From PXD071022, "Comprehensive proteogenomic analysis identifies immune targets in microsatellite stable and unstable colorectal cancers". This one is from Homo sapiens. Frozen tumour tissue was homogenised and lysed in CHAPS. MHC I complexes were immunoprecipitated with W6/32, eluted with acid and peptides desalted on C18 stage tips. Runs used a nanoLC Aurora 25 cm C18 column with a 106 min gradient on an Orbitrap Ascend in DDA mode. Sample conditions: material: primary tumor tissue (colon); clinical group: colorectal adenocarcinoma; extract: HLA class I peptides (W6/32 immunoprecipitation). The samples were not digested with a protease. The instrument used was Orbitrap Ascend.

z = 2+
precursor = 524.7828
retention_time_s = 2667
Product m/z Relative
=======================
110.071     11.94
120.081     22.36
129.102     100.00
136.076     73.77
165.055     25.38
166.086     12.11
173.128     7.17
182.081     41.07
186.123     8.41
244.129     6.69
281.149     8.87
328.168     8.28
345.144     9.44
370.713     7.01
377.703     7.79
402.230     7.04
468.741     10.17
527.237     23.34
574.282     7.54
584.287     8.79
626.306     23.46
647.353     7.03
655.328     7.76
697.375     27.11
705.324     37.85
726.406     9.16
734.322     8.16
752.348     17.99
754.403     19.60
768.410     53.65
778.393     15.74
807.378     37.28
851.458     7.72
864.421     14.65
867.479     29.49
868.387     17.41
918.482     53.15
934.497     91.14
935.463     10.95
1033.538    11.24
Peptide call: IKGNFHAVY
Est. probability: 99%
Other contenders: none close
Chemical formula: C50H73N13O12
Calculated mass: 1047.5502 Da
Precursor mass error: +0.8 ppm
Explained intensity: 35%
Bond coverage: 5 of 8
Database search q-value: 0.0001
Taxon: Homo sapiens
Precursor neutral mass: 1047.551 Da
Order not fixed by the main ion series: G3-H6
Explained peaks: imm H 110.071, imm F 120.081, imm Y 136.076, y1 182.081, y2 281.149, b6 697.375, b7 768.410, y7 807.378, b8 867.479, y8 935.463